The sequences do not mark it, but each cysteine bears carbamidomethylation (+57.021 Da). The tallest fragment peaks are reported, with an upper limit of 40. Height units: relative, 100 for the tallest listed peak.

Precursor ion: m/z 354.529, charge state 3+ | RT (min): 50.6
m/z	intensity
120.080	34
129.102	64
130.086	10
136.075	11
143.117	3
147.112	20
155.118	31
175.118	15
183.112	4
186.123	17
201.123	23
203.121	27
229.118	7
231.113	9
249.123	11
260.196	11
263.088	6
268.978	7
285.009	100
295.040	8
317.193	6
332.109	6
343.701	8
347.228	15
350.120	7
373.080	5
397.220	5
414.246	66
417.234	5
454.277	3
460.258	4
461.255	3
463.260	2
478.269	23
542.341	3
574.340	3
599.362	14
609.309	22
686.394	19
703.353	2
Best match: VEFSGKPAAR (very high, 99%)
Mods: none
Chemical formula: C47H76N14O14
Theoretical neutral mass: 1060.5665 Da
Bond coverage: 7 of 9
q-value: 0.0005
Observed mass: 1060.565 Da
Cleavage: one end was not made by the enzyme
Residues the ladder does not order: V1-E2
Fragment assignments: immonium F 120.080, y1 175.118, a2 201.123, b2 229.118, y3 317.193, y7++ 343.701, y4-NH3 397.220, y4 414.246, y8++ 417.234, y5 542.341, y6 599.362, y7 686.394

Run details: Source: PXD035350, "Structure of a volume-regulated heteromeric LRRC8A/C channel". Species listed for the study: Homo sapiens and Mus musculus. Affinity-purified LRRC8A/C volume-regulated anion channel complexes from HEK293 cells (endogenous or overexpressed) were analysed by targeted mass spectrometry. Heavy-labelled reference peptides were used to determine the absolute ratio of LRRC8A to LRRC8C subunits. The proteins were cleaved with trypsin. Data were collected on Orbitrap Exploris 480.